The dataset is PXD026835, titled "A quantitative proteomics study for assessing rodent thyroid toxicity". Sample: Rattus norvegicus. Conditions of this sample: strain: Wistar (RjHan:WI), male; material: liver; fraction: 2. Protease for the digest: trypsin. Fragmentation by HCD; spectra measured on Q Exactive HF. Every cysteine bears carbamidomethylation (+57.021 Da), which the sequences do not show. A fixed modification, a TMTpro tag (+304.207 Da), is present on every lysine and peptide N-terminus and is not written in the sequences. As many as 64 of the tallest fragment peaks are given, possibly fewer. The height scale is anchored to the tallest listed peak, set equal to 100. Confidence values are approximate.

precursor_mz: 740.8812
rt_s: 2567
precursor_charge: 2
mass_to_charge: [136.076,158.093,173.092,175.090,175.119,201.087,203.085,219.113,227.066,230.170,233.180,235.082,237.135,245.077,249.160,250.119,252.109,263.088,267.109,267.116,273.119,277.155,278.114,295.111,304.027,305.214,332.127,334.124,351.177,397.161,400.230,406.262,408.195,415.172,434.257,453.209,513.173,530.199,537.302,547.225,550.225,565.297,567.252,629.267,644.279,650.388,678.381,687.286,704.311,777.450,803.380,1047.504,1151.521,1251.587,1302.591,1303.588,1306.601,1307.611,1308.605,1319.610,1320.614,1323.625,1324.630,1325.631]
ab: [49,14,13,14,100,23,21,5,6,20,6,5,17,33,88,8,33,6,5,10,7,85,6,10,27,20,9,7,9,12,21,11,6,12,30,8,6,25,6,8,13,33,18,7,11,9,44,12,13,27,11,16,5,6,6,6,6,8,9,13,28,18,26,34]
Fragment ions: 136.076 Imm-Y | 158.093 y1-NH3 | 175.119 y1 | 273.119 y2-NH3 | 305.214 whole tag | 351.177 internal VHN | 406.262 a1 | 415.172 internal HNY | 434.257 b1 | 453.209 y3 | 530.199 internal HNYD | 537.302 a2 | 550.225 y4-NH3 | 565.297 b2 | 567.252 y4 | 650.388 a3 | 678.381 b3 | 687.286 y5-NH3 | 704.311 y5 | 777.450 b4 | 803.380 y6 | 1047.504 y8
ID: EMIVHNYDR 0.99
Chemical formula: C58[13C]7H102N16[15N]2O19S
Calculated mass: 1479.7465 Da
Explained intensity: 41%
Organism: Rattus norvegicus
Precursor neutral mass: 1479.748 Da
Residues the ladder does not order: Y7-D8